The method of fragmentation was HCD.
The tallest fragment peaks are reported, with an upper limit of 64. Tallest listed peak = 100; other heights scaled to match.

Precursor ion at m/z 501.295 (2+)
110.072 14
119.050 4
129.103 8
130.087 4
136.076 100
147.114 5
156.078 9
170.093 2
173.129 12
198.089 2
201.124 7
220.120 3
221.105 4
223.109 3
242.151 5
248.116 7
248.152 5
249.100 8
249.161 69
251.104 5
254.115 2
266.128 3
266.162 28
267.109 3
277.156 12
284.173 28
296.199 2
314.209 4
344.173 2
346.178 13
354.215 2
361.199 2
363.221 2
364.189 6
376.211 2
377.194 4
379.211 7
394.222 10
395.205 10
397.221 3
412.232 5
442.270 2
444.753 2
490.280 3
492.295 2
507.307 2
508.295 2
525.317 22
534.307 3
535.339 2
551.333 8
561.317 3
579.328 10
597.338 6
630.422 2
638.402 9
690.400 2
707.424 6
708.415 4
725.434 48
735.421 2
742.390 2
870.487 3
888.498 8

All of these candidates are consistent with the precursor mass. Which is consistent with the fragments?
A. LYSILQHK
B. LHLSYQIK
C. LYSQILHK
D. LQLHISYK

It's A: LYSILQHK. Series b and y, matched ions: 11 for A, 4 for B, 9 for C and 5 for D.

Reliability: 99%
Annotation: 136.076 Y immonium, 249.161 a(2), 725.434 y(6), 284.173 y(2), 266.162 y(2)-H2O, 525.317 y(4), 110.072 H immonium, 346.178 b(3)-H2O, 277.156 b(2), 173.129 internal-SI-CO, 394.222 y(3)-H2O, 395.205 y(3)-NH3, 638.402 y(5), 888.498 y(7), 129.103 y(1)-H2O, 201.124 internal-SI, 379.211 internal-LQH, 707.424 y(6)-H2O, 364.189 b(3), 412.232 y(3), 147.114 y(1), 242.151 internal-LQ, 251.104 internal-YS, 314.209 internal-SIL, 130.087 y(1)-NH3, 708.415 y(6)-NH3, 870.487 y(7)-H2O, 223.109 internal-YS-CO, 266.128 internal-QH, 442.270 internal-SILQ, 492.295 prec-H2O++, 507.307 y(4)-H2O, 444.753 y(7)++, 296.199 internal-SIL-H2O, 354.215 y(6)-H2O++, 363.221 y(6)++, 508.295 y(4)-NH3